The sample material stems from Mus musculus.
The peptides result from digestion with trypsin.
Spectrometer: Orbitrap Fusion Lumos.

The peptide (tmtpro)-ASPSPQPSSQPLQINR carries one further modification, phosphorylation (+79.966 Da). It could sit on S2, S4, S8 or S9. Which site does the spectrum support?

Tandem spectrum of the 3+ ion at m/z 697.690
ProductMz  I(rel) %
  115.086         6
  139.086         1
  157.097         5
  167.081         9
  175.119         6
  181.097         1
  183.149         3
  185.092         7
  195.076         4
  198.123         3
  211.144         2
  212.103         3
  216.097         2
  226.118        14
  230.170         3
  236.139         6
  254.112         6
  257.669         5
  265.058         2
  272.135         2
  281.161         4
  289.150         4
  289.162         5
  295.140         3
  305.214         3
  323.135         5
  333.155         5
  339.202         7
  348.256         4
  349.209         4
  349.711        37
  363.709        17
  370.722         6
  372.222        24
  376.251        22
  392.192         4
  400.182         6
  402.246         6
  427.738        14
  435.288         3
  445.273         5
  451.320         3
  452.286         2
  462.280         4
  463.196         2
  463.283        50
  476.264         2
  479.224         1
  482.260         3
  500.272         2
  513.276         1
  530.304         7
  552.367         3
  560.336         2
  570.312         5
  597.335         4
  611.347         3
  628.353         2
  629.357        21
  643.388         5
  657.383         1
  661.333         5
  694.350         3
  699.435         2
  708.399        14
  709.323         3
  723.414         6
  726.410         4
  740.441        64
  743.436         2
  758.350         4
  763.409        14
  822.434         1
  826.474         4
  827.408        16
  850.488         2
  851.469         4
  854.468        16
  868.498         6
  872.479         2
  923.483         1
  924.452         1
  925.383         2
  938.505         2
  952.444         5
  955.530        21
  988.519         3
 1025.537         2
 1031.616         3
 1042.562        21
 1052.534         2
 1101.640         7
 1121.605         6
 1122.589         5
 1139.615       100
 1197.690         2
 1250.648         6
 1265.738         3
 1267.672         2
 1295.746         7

Result: site S4, (tmtpro)-ASPS(ph)PQPSSQPLQINR. A modification at S4 accounts for b2 at 463.283 and b3 at 560.336, whereas one at S2 does not. Evidence: b6 at 952.444, y9 at 1042.562 and y10 at 1139.615. Fits S4. Does not fit S8. The evidence from y8 at 955.530, y9 at 1042.562 and y10 at 1139.615 fits S4 and not S9.

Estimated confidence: 0.99
Explained peaks: 1139.615 y10, 740.441 y6, 463.283 b2, 376.251 b1, 1042.562 y9, 955.530 y8, 629.357 b4-H3PO4, 854.468 b6-H3PO4, 226.118 internal PQ, 167.081 internal SP-H2O, 339.202 internal QPL, 530.304 y4, 185.092 internal SP, 868.498 y7, 175.119 y1, 400.182 internal QPSS, 370.722 y6++, 723.414 y6-NH3, 1121.605 y10-H2O, 1250.648 y11-NH3, 402.246 y3, 1122.589 y10-NH3, 157.097 internal SP-CO, 643.388 y5, 952.444 b6, 445.273 b2-H2O, 289.162 y2, 570.312 y10++, 851.469 y7-NH3, 726.410 b5-H3PO4, 348.256 a1, 435.288 a2, 198.123 internal PQ-CO, 183.149 internal PL-CO, 305.214 whole tag, 709.323 b4-H2O, 272.135 y2-NH3, 1267.672 y11, 1025.537 y9-NH3, 211.144 internal PL, 265.058 internal PS(ph), 216.097 internal SQ, 560.336 b3, 452.286 internal PLQI, 938.505 y8-NH3, 924.452 a6, 513.276 y4-NH3